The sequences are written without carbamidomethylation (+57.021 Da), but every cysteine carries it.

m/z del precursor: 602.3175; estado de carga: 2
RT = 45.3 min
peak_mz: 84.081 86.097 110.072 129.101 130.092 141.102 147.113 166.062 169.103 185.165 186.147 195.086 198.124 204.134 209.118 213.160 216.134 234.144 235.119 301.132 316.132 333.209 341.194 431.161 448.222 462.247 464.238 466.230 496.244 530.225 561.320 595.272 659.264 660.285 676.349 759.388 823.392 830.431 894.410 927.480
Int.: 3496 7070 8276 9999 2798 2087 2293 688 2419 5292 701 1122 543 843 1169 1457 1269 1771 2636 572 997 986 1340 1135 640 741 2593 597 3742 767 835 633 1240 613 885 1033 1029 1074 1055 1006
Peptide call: IVPAM[Oxidation]DVEVSK
Match confidence: 0.99
Also possible: none
Formula: C52H90N12O18S | Error: -1.0 ppm | Explained intensity: 64% | Cleavages seen: 9 of 10 | From protein: Dihydrolipoyl dehydrogenase (lpdA, A0A0H2ZLP5) | Residues: 307-317 | Observed mass: 1202.620 Da
Identified fragments: 129.101: y1-H2O, 86.097: L/I immonium, 185.165: a2, 496.244: y9++, 84.081: K-NH3 immonium, 464.238: y9-CH4SO++, 147.113: y1, 234.144: y2, 213.160: b2, 216.134: y2-H2O, 659.264: internal-PAM[Oxidation]DVE, 431.161: internal-PAM[Oxidation]D, 894.410: y8, 759.388: y7-CH4SO, 823.392: y7, 927.480: y9-CH4SO, 316.132: internal-PAM[Oxidation], 333.209: y3, 676.349: y6, 561.320: y5, 530.225: internal-PAM[Oxidation]DV, 462.247: y4

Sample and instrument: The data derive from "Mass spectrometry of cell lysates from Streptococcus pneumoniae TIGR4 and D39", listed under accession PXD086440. The study's record names Streptococcus pneumoniae TIGR4 and Streptococcus pneumoniae D39. Cell lysates of Streptococcus pneumoniae strains TIGR4, a TIGR4 prp deletion mutant and D39 were fractionated by size-exclusion chromatography to identify an unknown protease. Protein bands from SDS-PAGE of the collected fractions were excised and identified by LC-MS/MS. Conditions of this sample: strain: D39; genotype: wild type; material: cell lysate; extract: size-exclusion fractions 4-5, >10 kDa, SDS-PAGE band. Proteolysis: trypsin. The data come from Q Exactive HF.